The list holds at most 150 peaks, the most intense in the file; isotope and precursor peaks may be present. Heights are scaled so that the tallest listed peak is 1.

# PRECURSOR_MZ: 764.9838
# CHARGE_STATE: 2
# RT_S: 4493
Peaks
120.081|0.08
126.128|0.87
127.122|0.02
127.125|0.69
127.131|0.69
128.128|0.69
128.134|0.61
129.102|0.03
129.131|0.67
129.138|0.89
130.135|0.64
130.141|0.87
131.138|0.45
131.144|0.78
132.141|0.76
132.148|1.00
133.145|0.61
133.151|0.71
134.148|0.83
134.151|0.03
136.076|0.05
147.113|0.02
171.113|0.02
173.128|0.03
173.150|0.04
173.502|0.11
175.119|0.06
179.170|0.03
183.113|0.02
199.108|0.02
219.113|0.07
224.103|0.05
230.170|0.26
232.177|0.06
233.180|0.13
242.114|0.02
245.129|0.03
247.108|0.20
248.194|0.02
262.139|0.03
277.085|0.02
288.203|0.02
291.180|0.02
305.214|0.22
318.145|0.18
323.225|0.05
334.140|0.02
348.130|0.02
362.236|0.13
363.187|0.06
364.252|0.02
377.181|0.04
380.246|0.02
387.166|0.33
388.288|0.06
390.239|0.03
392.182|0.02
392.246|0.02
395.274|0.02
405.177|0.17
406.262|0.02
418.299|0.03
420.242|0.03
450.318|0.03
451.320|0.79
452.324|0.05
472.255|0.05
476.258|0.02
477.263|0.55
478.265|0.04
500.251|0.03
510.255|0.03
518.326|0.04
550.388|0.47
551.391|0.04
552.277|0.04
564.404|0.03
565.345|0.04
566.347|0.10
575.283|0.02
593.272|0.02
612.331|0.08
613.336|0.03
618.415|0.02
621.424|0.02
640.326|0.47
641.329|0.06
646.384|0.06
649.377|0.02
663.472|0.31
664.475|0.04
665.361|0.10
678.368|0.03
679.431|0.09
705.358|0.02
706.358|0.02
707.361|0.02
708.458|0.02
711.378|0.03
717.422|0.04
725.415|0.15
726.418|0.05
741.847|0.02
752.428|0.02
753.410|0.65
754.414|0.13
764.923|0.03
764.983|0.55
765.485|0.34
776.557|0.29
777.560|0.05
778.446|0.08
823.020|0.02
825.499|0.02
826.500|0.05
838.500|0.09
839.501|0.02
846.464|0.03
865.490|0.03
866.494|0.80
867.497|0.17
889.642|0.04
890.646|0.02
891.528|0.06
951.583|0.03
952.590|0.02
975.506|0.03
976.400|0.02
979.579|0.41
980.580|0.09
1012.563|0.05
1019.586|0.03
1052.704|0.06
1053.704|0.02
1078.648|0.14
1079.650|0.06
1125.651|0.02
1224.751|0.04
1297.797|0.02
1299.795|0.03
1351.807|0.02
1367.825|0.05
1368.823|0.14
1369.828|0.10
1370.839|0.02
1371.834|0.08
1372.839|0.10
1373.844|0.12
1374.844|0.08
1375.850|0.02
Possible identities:
#1 (tmtpro)-GDYILIVK(tmtpro) [99%]
Modified residues: a TMTpro tag on the N-terminus and a TMTpro tag on K8
Molecular formula: C60[13C]14H123N11[15N]4O18
Monoisotopic mass: 1527.9522 Da
Precursor error: +0.6 ppm
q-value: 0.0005
Neutral mass: 1527.953 Da
Order not fixed by the main ion series: none
Interpreted peaks:
126.128  reporter ion
127.122  reporter ion
127.125  reporter ion
127.131  reporter ion
128.128  reporter ion
128.134  reporter ion
129.131  reporter ion
129.138  reporter ion
130.135  reporter ion
130.141  reporter ion
131.138  reporter ion
131.144  reporter ion
132.141  reporter ion
132.148  reporter ion
133.145  reporter ion
133.151  reporter ion
134.148  reporter ion
134.151  reporter ion
136.076  imm Y
305.214  whole tag
362.236  b1
390.239  int. YIL
392.182  int. DYI
451.320  y1
452.324  y1+i
477.263  b2
478.265  b2+i
550.388  y2
551.391  y2+i
612.331  a3
613.336  a3+i
640.326  b3
641.329  b3+i
663.472  y3
664.475  y3+i
725.415  a4
726.418  a4+i
753.410  b4
754.414  b4+i
764.983  precursor^2
765.485  precursor^2+i
776.557  y4
777.560  y4+i
838.500  a5
839.501  a5+i
866.494  b5
867.497  b5+i
889.642  y5
890.646  y5+i
951.583  a6
952.590  a6+i
979.579  b6
980.580  b6+i
1052.704  y6
1053.704  y6+i
1078.648  b7
1079.650  b7+i

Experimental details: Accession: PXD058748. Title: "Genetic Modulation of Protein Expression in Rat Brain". Sample species: Rattus norvegicus. Recorded for this sample: material: whole brain. Proteins were cut into peptides with trypsin. Note that the data were acquired on Orbitrap Fusion with HCD fragmentation.